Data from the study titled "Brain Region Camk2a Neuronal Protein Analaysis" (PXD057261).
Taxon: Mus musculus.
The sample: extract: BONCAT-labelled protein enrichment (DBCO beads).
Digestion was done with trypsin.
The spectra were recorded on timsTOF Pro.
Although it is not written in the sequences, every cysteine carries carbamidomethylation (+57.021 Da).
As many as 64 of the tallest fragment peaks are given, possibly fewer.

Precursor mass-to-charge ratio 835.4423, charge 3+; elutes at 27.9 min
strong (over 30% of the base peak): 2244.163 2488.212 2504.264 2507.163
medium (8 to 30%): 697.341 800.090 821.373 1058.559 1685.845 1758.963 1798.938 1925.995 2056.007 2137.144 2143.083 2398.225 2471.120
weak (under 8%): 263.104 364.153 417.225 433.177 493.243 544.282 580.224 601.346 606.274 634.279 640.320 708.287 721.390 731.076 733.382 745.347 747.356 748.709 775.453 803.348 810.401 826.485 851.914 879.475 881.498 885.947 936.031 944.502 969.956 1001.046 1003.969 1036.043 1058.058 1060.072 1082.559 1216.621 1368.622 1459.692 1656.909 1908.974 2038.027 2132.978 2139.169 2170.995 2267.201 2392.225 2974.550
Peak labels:
601.346: y_10^2+
1656.909: y_14
879.475: y_15^2+
936.031: y_16^2+
1058.058: y_18^2+
2244.163: y_19
634.279: b_5
747.356: b_6
606.274: a_5
1058.559: y_18^2+ isotope
Plausible peptides:
1. LFEDELTLDNLTRP(+15.99)QLVALCK: less likely
Neutral mass: 2503.305 Da